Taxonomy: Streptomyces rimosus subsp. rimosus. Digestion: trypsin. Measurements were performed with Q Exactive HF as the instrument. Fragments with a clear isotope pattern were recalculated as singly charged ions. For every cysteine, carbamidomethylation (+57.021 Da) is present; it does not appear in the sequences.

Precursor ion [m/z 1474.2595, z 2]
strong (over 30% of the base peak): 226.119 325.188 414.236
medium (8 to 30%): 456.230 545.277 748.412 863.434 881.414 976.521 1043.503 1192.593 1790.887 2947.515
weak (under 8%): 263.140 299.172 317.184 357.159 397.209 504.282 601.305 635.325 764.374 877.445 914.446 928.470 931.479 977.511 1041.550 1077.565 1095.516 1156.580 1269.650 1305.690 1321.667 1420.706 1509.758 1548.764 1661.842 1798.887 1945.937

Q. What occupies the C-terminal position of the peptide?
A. Alanine, written A.

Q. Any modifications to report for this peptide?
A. No reportable modification.

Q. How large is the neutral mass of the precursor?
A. 2946.504 Da, the result of (m/z minus 1.00728) times 2.

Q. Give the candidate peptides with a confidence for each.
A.
1. VYLQMLDLTDLDQLELIASEVMPQVA (prob. 99%)

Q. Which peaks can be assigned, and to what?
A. 226.119 (internal PQ); 263.140 (b2); 299.172 (y3-18); 317.184 (y3); 325.188 (internal PQV); 357.159 (internal MPQ); 397.209 (y4-17); 414.236 (y4); 456.230 (internal VMPQ); 504.282 (b4); 545.277 (y5); 635.325 (b5); 748.412 (b6); 863.434 (b7); 976.521 (b8); 1077.565 (b9); 1192.593 (b10); 1269.650 (y12-17); 1305.690 (b11); 1420.706 (b12); 1548.764 (b13); 1661.842 (b14); 1790.887 (b15); 2947.515 (precursor)

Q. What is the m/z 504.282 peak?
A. The peak at m/z 504.282 is b4: the first 4 residues (VYLQ), charge 1+.

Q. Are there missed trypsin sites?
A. Missed cleavages: none.

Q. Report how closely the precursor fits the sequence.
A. Error in ppm: +2.5 (calculated m/z 1474.2558).